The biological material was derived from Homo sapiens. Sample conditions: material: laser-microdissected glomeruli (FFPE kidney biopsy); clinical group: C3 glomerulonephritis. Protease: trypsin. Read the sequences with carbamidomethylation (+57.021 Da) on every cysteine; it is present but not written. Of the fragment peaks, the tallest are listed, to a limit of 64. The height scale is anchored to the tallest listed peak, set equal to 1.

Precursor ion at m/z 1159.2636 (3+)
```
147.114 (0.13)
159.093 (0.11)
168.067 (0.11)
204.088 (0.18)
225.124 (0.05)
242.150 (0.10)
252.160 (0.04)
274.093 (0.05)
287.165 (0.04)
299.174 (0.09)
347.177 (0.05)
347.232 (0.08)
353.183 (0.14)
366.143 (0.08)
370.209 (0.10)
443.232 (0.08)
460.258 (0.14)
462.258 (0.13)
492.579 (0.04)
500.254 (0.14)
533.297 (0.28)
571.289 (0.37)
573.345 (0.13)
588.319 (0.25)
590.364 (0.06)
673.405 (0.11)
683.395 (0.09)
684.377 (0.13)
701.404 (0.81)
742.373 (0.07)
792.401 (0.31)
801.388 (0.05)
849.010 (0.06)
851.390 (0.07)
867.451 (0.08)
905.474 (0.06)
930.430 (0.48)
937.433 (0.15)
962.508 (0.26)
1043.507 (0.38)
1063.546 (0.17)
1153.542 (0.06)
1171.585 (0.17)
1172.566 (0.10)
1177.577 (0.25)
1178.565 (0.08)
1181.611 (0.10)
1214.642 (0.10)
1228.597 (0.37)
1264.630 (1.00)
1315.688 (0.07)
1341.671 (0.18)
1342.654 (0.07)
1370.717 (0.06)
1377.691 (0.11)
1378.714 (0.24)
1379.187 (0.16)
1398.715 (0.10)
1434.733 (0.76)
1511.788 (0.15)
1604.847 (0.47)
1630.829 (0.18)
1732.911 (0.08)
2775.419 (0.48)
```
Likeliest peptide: unknown
Precursor neutral mass: 3474.769 Da